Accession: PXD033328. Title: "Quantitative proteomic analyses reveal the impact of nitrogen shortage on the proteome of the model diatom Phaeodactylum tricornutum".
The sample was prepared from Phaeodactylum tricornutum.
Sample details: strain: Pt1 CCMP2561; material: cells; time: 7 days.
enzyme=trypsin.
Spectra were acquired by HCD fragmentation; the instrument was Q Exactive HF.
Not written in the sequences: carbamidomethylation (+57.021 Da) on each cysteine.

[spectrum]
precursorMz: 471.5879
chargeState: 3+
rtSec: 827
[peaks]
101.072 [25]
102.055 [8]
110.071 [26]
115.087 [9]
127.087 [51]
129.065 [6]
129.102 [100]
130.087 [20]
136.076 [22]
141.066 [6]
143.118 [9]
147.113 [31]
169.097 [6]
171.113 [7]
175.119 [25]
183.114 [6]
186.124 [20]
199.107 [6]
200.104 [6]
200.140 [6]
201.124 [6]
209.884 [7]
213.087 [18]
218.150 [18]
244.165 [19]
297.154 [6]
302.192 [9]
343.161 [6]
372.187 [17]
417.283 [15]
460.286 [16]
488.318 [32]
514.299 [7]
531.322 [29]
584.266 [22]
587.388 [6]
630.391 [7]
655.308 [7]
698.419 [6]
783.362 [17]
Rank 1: GKGEPDAQVAAK[+43.0058]AK
Match probability: 90%
Mods: carbamylation on K12 | Elemental formula: C59H101N19O21 | Mass error: -0.1 ppm | Bonds covered: 9 of 13 | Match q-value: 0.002 | Source protein: Triosephosphate isomerase/glyceraldehyde-3-phosphate dehydrogenase (TPI-GapC3, Q9LE93) | Precursor neutral mass: 1411.742 Da | Stretches of unproven order: G1-K2, G3-E4, P5-D6, A11-K12
Assignments: 147.113 -> y1, 218.150 -> y2, 460.286 -> y4, 531.322 -> y5, 630.391 -> y6, 186.124 -> b2, 372.187 -> b4, 584.266 -> b6, 655.308 -> b7, 783.362 -> b8, 129.102 -> y1-H2O, 130.087 -> y1-NH3, 200.140 -> y2-H2O, 201.124 -> y2-NH3, 514.299 -> y5-NH3, 169.097 -> b2-NH3, 101.072 -> immonium Q, 102.055 -> immonium E